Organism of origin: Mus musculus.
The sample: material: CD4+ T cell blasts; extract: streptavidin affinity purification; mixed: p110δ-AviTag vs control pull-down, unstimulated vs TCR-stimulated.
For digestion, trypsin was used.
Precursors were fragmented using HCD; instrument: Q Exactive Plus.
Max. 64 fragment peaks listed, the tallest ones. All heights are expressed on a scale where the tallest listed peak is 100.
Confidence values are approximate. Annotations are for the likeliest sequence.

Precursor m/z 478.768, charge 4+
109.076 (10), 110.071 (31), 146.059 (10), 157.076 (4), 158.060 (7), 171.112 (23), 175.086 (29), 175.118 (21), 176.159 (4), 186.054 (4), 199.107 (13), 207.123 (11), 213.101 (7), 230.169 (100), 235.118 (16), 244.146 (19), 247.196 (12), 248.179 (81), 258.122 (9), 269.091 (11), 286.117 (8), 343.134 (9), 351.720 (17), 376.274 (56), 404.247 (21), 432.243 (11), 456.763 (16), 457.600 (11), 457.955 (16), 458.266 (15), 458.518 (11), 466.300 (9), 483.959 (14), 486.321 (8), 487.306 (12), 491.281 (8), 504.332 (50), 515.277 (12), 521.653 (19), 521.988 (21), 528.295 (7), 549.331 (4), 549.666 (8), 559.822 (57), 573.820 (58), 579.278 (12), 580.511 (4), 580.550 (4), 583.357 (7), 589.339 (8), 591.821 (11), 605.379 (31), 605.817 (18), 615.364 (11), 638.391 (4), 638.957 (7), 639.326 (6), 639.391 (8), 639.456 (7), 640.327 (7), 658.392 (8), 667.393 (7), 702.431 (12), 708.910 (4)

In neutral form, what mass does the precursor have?
Result 1911.043 Da; calc: (m/z − 1.00728) × 4.

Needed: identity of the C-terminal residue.
Lysine, K.

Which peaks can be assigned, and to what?
376.274 y1, 504.332 y2, 605.379 y3, 702.431 y4, 351.720 y4^2, 667.393 y10^2, 432.243 b1, 579.278 b2, 605.817 b8^2, 486.321 y2-H2O, 487.306 y2-NH3, 658.392 y10-H2O^2, 515.277 b2-CH4SO, 404.247 a1, 110.071 imm. H, 230.169 cleaved tag

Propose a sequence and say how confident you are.
1) (+229.16)-W(+15.99)M(+15.99)LAGRPHPTQK(+229.16), 90%

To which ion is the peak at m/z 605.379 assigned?
The identity of the m/z 605.379 peak is y3: the last 3 residues (TQK), charge 1+.

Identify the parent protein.
Acetyl-CoA carboxylase 1 (Acaca, Q5SWU9), residues 1935 to 1946.

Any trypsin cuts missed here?
Zero missed sites.